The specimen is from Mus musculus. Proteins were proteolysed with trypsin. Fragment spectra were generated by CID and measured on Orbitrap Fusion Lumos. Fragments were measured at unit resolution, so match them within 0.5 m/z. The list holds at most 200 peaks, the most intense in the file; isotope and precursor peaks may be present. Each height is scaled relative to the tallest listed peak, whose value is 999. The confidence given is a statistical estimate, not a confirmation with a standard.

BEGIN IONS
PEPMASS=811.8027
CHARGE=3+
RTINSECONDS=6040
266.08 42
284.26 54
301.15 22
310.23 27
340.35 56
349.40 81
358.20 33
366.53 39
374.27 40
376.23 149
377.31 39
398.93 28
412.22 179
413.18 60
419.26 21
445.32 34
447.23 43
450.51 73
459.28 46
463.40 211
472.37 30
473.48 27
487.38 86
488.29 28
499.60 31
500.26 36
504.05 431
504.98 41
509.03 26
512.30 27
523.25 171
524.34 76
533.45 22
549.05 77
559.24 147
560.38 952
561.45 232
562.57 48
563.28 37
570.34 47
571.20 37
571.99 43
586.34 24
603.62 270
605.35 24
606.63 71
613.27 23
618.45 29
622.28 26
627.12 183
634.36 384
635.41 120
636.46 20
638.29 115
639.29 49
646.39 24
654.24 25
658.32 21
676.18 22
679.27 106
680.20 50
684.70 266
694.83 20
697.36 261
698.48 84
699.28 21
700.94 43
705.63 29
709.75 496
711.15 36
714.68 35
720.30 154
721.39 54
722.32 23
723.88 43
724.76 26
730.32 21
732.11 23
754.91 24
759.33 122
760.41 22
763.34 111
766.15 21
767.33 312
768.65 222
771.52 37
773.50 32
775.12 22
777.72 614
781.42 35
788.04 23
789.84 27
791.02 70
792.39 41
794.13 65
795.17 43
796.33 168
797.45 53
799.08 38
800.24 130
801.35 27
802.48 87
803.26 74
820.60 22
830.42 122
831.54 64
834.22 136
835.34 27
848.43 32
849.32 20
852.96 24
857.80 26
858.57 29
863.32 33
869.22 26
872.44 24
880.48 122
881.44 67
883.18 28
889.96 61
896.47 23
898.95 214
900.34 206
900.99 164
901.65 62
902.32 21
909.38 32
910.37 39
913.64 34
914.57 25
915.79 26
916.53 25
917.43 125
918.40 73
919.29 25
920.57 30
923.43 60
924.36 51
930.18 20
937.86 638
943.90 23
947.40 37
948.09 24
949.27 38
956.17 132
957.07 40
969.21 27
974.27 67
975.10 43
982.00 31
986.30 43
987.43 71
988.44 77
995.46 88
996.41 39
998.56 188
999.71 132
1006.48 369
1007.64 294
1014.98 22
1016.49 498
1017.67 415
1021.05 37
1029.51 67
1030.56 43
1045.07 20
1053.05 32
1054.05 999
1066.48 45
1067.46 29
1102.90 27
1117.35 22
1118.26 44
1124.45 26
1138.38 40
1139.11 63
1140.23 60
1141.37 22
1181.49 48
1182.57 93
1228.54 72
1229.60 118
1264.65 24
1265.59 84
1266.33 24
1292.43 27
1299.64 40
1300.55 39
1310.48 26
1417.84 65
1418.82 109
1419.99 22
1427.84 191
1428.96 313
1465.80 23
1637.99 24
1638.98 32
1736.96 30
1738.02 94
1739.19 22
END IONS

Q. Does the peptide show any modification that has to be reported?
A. Yes. What should be reported: a TMT 6/10/11-plex tag on the N-terminus and a TMT 6/10/11-plex tag on K19.

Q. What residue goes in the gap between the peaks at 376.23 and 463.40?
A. Gap 87.17: serine (S), residue mass 87.03.

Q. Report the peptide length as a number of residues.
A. 19 residues in total.

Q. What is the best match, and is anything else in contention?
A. (tmt)-GSIFPVSVPDAQPIVHPSK(tmt) (prob. 0.99)

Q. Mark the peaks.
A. 376.23: y(1), 463.40: y(2), 560.38: y(3), 697.36: y(4), 349.40: y(4)++, 796.33: y(5), 1006.48: y(7), 504.05: y(7)++, 603.62: y(9)++, 1417.84: y(11), 709.75: y(11)++, 759.33: y(12)++, 900.34: y(15)++, 374.27: b(2), 487.38: b(3), 634.36: b(4), 830.42: b(6), 917.43: b(7), 1016.49: b(8), 1299.64: b(11), 1427.84: b(12), 763.34: b(13)++, 1637.99: b(14), 1736.96: b(15), 937.86: b(16)++, 679.27: y(4)-H2O, 998.56: b(8)-H2O, 802.48: y(13)++ or a(6), 377.31: y(1) M+1, 488.29: b(3) M+1, 561.45: y(3) M+1, 635.41: b(4) M+1, 680.20: y(4)-H2O M+1, 698.48: y(4) M+1, 797.45: y(5) M+1, 831.54: b(6) M+1, 918.40: b(7) M+1, 999.71: b(8)-H2O M+1, 1007.64: y(7) M+1, 1300.55: b(11) M+1

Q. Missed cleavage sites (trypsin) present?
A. None.

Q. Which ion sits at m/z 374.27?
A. m/z 374.27 represents b(2), namely the first 2 residues (GS), charge 1+.

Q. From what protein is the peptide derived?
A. Inositol 1,4,5-trisphosphate-gated calcium channel ITPR2 (Itpr2, Q9Z329), residues 936 to 954.